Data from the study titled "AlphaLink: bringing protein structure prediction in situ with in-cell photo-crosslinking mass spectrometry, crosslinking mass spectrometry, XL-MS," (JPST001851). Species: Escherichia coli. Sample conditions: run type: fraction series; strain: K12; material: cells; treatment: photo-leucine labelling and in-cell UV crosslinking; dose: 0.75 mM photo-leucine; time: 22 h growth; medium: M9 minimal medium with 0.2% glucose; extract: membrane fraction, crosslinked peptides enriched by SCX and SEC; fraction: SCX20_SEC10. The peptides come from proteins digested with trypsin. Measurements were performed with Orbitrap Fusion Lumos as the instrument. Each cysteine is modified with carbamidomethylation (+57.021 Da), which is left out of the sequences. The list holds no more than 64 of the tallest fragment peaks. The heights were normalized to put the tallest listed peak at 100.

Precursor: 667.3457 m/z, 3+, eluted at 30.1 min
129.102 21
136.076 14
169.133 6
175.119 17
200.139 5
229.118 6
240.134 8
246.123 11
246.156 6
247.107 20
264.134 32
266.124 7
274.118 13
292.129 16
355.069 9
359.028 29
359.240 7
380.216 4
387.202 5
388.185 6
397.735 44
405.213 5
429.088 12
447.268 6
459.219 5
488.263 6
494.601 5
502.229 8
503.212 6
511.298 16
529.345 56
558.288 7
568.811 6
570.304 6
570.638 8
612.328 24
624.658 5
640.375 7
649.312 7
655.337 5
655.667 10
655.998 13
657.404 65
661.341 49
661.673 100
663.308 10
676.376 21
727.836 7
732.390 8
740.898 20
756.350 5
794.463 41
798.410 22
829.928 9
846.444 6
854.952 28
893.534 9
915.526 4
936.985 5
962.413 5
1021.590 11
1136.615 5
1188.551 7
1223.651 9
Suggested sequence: QYLDEKSDGAVHQGIIAR
Reliability: 99%
Molecular formula: C86H138N26O29
Calculated mass: 1999.0123 Da
Error: +1.5 ppm
Cleavages seen: 15 of 17
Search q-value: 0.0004
Source protein: 23S rRNA (guanosine-2'-O-)-methyltransferase RlmB (rlmB, P63179)
Organism: Escherichia coli
Neutral mass: 1999.015 Da
Ion assignments:
| m/z | ion |
|---|---|
| 136.076 | imm(Y) |
| 175.119 | y1 |
| 229.118 | internal LD |
| 246.156 | y2 |
| 264.134 | a2 |
| 266.124 | internal HQ |
| 274.118 | b2-H2O |
| 292.129 | b2 |
| 359.240 | y3 |
| 387.202 | b3-H2O |
| 388.185 | b3-NH3 |
| 397.735 | y7²⁺ |
| 405.213 | b3 |
| 447.268 | y8²⁺ |
| 502.229 | b4-H2O |
| 503.212 | b4-NH3 |
| 511.298 | y10²⁺ |
| 529.345 | y5 |
| 568.811 | y11²⁺ |
| 570.304 | y16³⁺ |
| 570.638 | y16³⁺ M+1 |
| 612.328 | y12²⁺ |
| 624.658 | y17³⁺ |
| 640.375 | y6-NH3 |
| 657.404 | y6 |
| 661.341 | p-H2O³⁺ |
| 661.673 | p-NH3³⁺ |
| 663.308 | b12-H2O²⁺ |
| 676.376 | y13²⁺ |
| 727.836 | b13-NH3²⁺ |
| 732.390 | y14-NH3²⁺ |
| 740.898 | y14²⁺ |
| 794.463 | y7 |
| 798.410 | y15²⁺ |
| 846.444 | y16-NH3²⁺ |
| 854.952 | y16²⁺ |
| 893.534 | y8 |
| 962.413 | b8-NH3 |
| 1021.590 | y10 |
| 1136.615 | y11 |
| 1188.551 | b11-H2O |
| 1223.651 | y12 |